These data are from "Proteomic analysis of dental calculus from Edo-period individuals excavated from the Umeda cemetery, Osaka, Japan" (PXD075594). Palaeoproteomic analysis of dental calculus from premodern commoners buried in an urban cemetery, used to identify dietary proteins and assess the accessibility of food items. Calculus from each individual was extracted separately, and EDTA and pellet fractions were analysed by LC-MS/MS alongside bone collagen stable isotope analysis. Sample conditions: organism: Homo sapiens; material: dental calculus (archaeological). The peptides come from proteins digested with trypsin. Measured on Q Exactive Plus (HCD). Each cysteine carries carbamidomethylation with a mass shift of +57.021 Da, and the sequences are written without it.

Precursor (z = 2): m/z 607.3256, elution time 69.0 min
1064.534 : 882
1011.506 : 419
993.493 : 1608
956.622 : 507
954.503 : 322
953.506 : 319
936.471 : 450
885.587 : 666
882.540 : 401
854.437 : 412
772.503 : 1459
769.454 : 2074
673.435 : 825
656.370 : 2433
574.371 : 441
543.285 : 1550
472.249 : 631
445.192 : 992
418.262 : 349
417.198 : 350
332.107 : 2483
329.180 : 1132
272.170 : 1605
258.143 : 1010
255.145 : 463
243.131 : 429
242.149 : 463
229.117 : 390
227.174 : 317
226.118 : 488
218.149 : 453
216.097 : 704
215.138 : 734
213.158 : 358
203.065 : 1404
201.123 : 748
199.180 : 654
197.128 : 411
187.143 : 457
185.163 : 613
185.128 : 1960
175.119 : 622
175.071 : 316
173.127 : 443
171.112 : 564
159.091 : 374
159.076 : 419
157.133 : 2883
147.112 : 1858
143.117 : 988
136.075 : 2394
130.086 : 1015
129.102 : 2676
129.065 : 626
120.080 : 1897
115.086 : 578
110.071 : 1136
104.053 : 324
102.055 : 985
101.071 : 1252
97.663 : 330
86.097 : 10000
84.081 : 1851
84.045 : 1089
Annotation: 175.119 y1; 272.170 y2; 472.249 y4; 543.285 y5; 656.370 y6; 769.454 y7; 882.540 y8; 203.065 b2; 332.107 b3; 445.192 b4; 255.145 y2-NH3; 175.071 a2; 417.198 a4; 84.045 Imm-E-H2O; 86.097 Imm-L/I; 102.055 Imm-E
What it could be: {"SDEIIIAAEPR": "confident"}
Monoisotopic mass: 1212.6350 Da
Backbone bonds with an ion: 8 of 10
Order taken from the database: S1-D2, A8-E9